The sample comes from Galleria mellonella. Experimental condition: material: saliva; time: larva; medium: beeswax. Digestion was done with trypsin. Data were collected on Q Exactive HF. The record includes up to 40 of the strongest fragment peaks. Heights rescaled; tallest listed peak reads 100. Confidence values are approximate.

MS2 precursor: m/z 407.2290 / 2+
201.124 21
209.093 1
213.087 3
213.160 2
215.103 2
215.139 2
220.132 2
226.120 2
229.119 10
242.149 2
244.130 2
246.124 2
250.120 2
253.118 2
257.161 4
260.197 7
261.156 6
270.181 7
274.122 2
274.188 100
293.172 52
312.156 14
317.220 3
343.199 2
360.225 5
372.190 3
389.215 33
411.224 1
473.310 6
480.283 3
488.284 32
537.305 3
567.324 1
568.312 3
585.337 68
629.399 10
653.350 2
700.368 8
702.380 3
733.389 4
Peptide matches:
  LDPVDVR - very strong
Calculated mass: 812.4392 Da | Share of listed intensity explained: 82% | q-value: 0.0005 | Order not shown by the fragments: V6-R7
Assigned peaks: a2 = 201.12, internal DP = 213.09, internal VD = 215.10, b2 = 229.12, y2-NH3 = 257.16, y2 = 274.19, y5(2+) = 293.17, internal DPV = 312.16, y3-NH3 = 372.19, y3 = 389.22, internal PVDV = 411.22, y4 = 488.28, y5-H2O = 567.32, y5-NH3 = 568.31, y5 = 585.34, y6 = 700.37